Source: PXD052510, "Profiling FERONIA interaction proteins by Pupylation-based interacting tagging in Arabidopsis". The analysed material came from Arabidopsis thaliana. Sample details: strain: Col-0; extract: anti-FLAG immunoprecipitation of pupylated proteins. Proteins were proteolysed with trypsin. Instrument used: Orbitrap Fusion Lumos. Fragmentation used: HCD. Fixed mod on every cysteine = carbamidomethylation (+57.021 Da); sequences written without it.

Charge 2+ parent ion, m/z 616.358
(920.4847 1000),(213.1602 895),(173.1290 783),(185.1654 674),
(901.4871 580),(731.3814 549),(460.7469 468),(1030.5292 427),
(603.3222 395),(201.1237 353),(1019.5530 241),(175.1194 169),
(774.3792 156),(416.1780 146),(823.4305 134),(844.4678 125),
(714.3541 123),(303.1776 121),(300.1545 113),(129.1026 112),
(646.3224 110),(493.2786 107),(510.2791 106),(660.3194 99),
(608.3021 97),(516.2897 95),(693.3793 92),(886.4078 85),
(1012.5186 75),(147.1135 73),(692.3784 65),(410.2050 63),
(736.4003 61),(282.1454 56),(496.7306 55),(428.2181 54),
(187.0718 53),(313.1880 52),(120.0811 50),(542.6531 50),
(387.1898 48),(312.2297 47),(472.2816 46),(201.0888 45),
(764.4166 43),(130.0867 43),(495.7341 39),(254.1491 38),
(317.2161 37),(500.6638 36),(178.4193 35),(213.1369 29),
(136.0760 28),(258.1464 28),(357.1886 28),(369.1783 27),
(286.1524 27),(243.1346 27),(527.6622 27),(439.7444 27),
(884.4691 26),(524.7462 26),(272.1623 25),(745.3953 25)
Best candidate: VIVPSKDFAQK, 99%
PTMs: none | Chemical formula: C57H94N14O16 | Calculated mass: 1230.6972 Da | Bond coverage: 7 of 10 | Precursor neutral mass: 1230.701 Da
Annotation: immonium F at 120.08, y1-H2O at 129.10, y1-NH3 at 130.09, y1 at 147.11, a2 at 185.17, b2 at 213.16, y2-NH3 at 258.15, b3 at 312.23, int. PSK at 313.19, int. PSKD at 428.22, y8²⁺ at 460.75, y4 at 493.28, y9²⁺ at 510.28, y5 at 608.30, int. PSKDFA at 646.32, y6 at 736.40, y7 at 823.43, y8 at 920.48, y9 at 1019.55
Likely also present: SLEGLQSNVQR (2+, m/z 615.83): y1 at 175.12, b2 at 201.12, y2 at 303.18, b4 at 387.19, y4 at 516.29, y5 at 603.32, y6 at 731.38, y7 at 844.47, y8 at 901.49, y9 at 1030.53